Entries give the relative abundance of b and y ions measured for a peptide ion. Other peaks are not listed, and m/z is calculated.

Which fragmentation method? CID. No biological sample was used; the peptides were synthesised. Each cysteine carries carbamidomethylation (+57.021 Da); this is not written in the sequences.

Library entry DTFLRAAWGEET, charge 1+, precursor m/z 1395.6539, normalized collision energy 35
633.336   4 = b5
704.373   1 = b6
775.410   2 = b7
919.427   2 = y8
961.489   3 = b8
1018.510   3 = b9
1032.511   7 = y9
1147.553   20 = b10
1179.579   9 = y10
1276.596   30 = b11
1280.627   100 = y11

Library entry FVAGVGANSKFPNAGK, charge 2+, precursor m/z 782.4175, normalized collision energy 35
247.144   4 = b2
275.171   3 = y3
318.181   3 = b3
375.203   13 = b4
389.214   2 = y4
474.271   8 = b5
486.267   52 = y5
517.275   2 = y10²⁺
531.293   2 = b6
545.786   11 = y11²⁺
588.314   1 = b12²⁺
595.320   9 = y12²⁺
602.330   5 = b7
623.831   44 = y13²⁺
633.336   32 = y6
645.336   2 = b13²⁺
659.349   98 = y14²⁺
680.854   5 = b14²⁺
709.365   8 = b15²⁺
716.373   4 = b8
761.430   11 = y7
803.405   4 = b9
848.462   19 = y8
931.500   11 = b10
962.505   30 = y9
1033.542   17 = y10
1078.568   51 = b11
1090.564   100 = y11
1175.621   2 = b12
1189.632   9 = y12
1246.654   11 = y13
1289.664   6 = b13
1317.691   15 = y14
1360.701   9 = b14
1417.722   3 = b15

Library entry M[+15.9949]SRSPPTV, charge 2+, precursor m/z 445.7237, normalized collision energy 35
219.134   1 = y2
235.075   2 = b2
288.134   8 = b5²⁺
316.187   10 = y3
336.660   35 = b6²⁺
372.206   2 = y7²⁺
387.184   100 = b7²⁺
391.176   18 = b3
413.239   50 = y4
478.208   29 = b4
500.271   8 = y5
575.261   4 = b5
656.373   5 = y6
672.313   1 = b6
773.361   28 = b7